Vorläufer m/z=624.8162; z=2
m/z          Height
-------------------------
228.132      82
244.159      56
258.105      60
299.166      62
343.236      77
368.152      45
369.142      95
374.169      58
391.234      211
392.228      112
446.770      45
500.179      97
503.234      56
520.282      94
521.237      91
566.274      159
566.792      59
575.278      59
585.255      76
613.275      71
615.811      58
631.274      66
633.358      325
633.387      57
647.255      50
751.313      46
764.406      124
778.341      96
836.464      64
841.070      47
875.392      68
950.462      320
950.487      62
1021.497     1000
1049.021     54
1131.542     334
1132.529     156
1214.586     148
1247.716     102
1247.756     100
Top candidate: VQAGEMLEFPK (99%)
Chemical formula: C56H89N13O17S
Monoisotopic mass: 1247.6220 Da
Mass error: -3.3 ppm
Explained intensity: 65%
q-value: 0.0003
Organism: Caulobacter vibrioides
Measured neutral mass: 1247.618 Da
Peptide ends: one end was not made by the enzyme
Residues the ladder does not order: G4-E5, F9-K11
Annotation:
  228.13 b2
  258.11 internal AGE
  299.17 b3
  374.17 internal EML
  391.23 y3
  520.28 y4
  521.24 internal MLEF
  566.27 y10-H2O++
  575.28 y10++
  615.81 precursor-H2O++
  633.36 y5
  764.41 y6
  950.46 y8
  1021.50 y9
  1131.54 y10-H2O
  1132.53 y10-NH3

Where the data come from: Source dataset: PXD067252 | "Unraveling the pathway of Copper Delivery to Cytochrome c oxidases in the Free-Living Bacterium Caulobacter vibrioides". Source organism: Caulobacter vibrioides NA1000. Experimental condition: strain: NA1000; material: whole cells. Enzymatic digestion was performed using trypsin. MS instrument: timsTOF Pro.